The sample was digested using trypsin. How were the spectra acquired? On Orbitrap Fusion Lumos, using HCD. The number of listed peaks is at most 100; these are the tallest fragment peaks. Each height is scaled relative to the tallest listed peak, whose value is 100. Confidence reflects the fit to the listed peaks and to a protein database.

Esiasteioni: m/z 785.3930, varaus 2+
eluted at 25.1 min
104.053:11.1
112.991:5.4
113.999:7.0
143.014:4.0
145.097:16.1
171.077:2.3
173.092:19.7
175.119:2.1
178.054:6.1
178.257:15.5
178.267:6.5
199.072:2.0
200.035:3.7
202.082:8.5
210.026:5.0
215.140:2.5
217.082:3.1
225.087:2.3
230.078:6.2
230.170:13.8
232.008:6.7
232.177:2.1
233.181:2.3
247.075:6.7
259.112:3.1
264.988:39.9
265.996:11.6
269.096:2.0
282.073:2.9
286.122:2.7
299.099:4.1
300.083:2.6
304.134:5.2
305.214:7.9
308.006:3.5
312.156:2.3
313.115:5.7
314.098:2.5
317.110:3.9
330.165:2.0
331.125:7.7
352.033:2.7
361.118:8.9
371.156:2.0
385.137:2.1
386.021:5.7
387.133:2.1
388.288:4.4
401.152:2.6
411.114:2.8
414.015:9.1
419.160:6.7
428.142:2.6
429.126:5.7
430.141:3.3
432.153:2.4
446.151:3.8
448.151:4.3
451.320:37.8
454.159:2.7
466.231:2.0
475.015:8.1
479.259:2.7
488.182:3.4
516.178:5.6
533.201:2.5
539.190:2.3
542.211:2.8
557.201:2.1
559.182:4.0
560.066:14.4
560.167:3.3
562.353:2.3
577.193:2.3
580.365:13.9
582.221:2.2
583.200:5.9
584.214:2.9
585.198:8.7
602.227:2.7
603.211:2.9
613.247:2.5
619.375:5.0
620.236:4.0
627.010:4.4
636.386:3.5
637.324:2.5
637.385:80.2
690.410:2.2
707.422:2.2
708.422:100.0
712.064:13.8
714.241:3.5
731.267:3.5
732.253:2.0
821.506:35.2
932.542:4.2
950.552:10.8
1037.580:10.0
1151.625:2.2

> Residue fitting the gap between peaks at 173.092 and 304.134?
Taking the difference yields 131.042, in agreement with methionine (M), residue mass 131.040.

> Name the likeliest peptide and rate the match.
TAMDNSEIAGEK[+304.2071] [99%]

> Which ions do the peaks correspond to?
immonium M (104.053), a2 (145.097), b2 (173.092), internal SE-H2O (199.072), internal NS (202.082), internal SE (217.082), internal DN (230.078), internal MD (247.075), b3-H2O (286.122), internal DNS-H2O (299.099), b3 (304.134), cleaved tag (305.214), internal SEI-H2O (312.156), internal NSE-H2O (313.115), internal DNS (317.110), internal SEI (330.165), internal NSE (331.125), internal MDN (361.118), b4-H2O (401.152), b4 (419.160), internal AMDN (432.153), internal DNSE (446.151), internal MDNS (448.151), y1 (451.320), b5-NH3 (516.178), b5 (533.201), y2-H2O (562.353), y2 (580.365), b6-H2O (602.227), b6-NH3 (603.211), y3-H2O (619.375), b6 (620.236), y3 (637.385), y4-H2O (690.410), y4 (708.422), b7-H2O (731.267), b7-NH3 (732.253), y5 (821.506), y6-H2O (932.542), y6 (950.552), y7 (1037.580), y8 (1151.625)